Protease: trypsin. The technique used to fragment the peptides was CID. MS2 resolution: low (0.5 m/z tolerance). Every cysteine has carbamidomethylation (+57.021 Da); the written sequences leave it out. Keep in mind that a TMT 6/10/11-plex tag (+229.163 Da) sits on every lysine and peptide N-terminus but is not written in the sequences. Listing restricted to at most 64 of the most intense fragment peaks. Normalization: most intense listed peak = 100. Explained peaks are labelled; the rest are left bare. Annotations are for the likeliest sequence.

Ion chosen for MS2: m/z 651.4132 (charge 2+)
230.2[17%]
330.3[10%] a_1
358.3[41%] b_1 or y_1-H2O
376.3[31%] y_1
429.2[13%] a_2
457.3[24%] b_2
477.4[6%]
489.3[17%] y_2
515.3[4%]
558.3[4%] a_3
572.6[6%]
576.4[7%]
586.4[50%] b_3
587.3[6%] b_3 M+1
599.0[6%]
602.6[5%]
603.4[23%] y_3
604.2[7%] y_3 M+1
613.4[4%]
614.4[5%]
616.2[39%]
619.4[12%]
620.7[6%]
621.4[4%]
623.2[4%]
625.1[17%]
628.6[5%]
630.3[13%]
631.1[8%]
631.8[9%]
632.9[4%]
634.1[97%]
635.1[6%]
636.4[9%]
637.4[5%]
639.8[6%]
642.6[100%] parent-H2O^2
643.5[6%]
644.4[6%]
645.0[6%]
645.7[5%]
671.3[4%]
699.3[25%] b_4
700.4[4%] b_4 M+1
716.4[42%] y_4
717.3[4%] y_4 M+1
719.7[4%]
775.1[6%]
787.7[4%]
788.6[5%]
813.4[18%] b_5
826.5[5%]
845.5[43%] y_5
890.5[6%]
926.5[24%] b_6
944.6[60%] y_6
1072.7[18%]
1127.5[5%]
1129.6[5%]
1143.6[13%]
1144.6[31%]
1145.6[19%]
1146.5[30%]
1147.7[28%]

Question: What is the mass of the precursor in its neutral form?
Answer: 1300.812 Da, calculated as (m/z − 1.00728) × 2.

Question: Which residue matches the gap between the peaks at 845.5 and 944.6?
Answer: The residue mass of valine (V) is 99.1, which matches the gap of 99.1.

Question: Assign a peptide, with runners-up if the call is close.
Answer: QVEINLK, very high, 99%

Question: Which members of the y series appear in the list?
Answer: y1, y2, y3, y4, y5 and y6.